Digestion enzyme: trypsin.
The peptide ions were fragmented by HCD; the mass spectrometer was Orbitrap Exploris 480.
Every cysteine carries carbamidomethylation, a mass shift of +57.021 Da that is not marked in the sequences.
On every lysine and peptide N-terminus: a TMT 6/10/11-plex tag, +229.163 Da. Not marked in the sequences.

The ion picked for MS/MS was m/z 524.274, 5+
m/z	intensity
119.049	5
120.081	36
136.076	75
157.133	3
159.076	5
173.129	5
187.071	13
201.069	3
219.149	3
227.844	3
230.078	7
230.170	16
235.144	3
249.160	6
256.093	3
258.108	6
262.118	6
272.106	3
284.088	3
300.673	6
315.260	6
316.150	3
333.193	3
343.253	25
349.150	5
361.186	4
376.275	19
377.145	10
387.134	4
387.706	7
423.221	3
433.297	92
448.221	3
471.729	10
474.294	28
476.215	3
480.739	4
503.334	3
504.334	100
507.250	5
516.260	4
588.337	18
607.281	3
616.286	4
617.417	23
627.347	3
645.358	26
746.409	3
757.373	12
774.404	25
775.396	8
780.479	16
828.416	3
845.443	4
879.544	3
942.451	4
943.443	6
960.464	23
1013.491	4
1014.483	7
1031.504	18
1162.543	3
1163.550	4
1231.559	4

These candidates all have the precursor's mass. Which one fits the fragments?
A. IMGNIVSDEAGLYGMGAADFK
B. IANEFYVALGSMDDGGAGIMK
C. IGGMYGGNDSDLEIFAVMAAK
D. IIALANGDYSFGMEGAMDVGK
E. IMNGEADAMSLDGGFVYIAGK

(E)
Series b and y, matched ions: 4 for A, 2 for B, 3 for C, 3 for D and 15 for E.

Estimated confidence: almost certain
Marked peaks:
y3 504.33
y2 433.30
Imm-Y 136.08
Imm-F 120.08
b2 474.29
b4 645.36
b1 343.25
b5 774.40
b7 960.46
y4 617.42
y1 376.28
b3 588.34
b8 1031.50
whole tag 230.17
y5 780.48
int GE 187.07
b5-NH3 757.37
int DGGF 377.15
int DGG 230.08
b8-NH3 1014.48
b7-NH3 943.44
int GEA 258.11
a1 315.26
int GGF 262.12
int GE-CO 159.08
int GGFV 361.19
b6 845.44
b7-H2O 942.45
b8-H2O 1013.49
b10-H2O 1231.56
b9 isotope 1163.55
b9 1162.54
int SLD 316.15
b6-NH3 828.42
a5 746.41
y6 879.54
b4-H2O 627.35